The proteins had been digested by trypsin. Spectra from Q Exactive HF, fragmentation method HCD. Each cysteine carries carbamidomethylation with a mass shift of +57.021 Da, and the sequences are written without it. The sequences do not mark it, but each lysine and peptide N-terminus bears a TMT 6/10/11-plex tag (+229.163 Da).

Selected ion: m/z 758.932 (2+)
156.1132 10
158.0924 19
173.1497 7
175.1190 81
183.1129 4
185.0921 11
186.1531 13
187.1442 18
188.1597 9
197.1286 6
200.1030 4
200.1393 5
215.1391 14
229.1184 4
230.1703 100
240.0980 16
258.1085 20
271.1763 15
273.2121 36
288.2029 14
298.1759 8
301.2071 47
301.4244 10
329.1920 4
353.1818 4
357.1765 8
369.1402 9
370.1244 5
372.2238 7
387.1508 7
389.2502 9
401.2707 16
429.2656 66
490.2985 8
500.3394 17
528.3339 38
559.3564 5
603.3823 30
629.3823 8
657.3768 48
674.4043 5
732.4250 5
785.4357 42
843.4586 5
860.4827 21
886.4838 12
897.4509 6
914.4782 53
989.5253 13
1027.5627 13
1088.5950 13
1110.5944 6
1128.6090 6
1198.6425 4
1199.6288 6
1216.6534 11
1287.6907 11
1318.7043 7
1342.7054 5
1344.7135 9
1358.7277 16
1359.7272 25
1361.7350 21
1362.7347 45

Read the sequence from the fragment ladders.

Neutral precursor mass: 1515.849 Da, from m/z 758.932 at charge 2+.

The y series is read from the C-terminus and starts from water plus a proton (19.018):
y1 175.1190: +156.1012 = R
y2 288.2029: +113.0839 = L/I
y3 389.2502: +101.0473 = T
y4 490.2985: +101.0483 = T
y5 603.3823: +113.0838 = L/I
y6 732.4250: +129.0427 = E
y7 860.4827: +128.0577 = Q
y8 989.5253: +129.0426 = E
y9 1088.5950: +99.0697 = V
y10 1216.6534: +128.0584 = Q
MH+ exceeds the last y ion by 300.20, corresponding to A with the terminal +229.16

b series | from N-terminus | start H+ (1.007):
b1 301.2071: +300.1998 = A with the terminal +229.16
b2 429.2656: +128.0585 = Q
b3 528.3339: +99.0683 = V
b4 657.3768: +129.0429 = E
b5 785.4357: +128.0589 = Q
b6 914.4782: +129.0425 = E
b7 1027.5627: +113.0845 = L/I
b8 1128.6090: +101.0463 = T
Final b -> MH+ less water: 370.24 = unidentified residues

So the match is AQVEQELTTLR, and its mass works out to 1515.846 Da. Caveat: nothing in these steps tells L from I.

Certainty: 0.99
Ions assigned: cleaved tag = 230.1703, y1 = 175.1190, b2 = 429.2656, b6 = 914.4782, b4 = 657.3768, b1 = 301.2071, b5 = 785.4357, b3 = 528.3339, a1 = 273.2121, y5 = 603.3823, y7 = 860.4827, int. EQ = 258.1085, y1-NH3 = 158.0924, int. LT-CO = 187.1442, a3 = 500.3394, int. EQ-H2O = 240.0980, a2 = 401.2707, y2-NH3 = 271.1763, y2 = 288.2029, int. LT = 215.1391, y9 = 1088.5950, y8 = 989.5253, b7 = 1027.5627, a6 = 886.4838, y10 = 1216.6534, y3 = 389.2502, int. EQE-H2O = 369.1402, y4 = 490.2985, a4 = 629.3823, int. QVE = 357.1765, y3-NH3 = 372.2238, int. EQE = 387.1508, y10-NH3 = 1199.6288, b8-H2O = 1110.5944, int. LT-H2O = 197.1286, b6-NH3 = 897.4509, b8 = 1128.6090, y6 = 732.4250, y7-NH3 = 843.4586, y10-H2O = 1198.6425, int. VE = 229.1184